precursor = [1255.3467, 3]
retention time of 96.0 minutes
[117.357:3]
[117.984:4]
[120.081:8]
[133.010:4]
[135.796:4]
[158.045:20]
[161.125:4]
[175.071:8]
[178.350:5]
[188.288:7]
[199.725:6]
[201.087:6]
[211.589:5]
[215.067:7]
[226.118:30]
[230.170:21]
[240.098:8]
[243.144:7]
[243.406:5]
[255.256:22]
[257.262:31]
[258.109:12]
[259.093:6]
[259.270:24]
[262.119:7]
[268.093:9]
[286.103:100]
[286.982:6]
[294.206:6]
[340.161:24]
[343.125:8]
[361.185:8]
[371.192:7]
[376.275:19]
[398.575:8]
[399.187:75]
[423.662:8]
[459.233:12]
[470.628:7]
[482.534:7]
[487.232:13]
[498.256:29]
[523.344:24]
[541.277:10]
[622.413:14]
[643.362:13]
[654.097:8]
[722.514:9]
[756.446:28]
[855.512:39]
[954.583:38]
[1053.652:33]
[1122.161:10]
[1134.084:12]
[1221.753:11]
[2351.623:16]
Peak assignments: y1+ +K[TMT6plex] = 376.275, y2+ +F = 523.344, y3+ +V = 622.413, b3+ +[TMT6plex]-K[Succinyl]GQ = 643.362, b4+ +L = 756.446, b5+ +V = 855.512, b6+ +V = 954.583, b7+ +V = 1053.652, int(AGE-H2O) = 240.098, int(AGE) = 258.109, int(PQN) = 340.161, int(NFV) = 361.185, int(PQNF) = 487.232, imm F = 120.081, tag ion = 230.170
Assignment: [TMT6plex]-K[Succinyl]GQLVVVPQNFVVAEQAGEEEGLEYVVFK[TMT6plex] 0.40

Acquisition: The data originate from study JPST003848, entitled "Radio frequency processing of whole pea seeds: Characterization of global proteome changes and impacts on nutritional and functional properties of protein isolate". This one is from Lathyrus oleraceus subsp. oleraceus. Sample conditions: material: seed protein isolate. The proteins were cleaved with trypsin. Acquisition instrument: Q Exactive.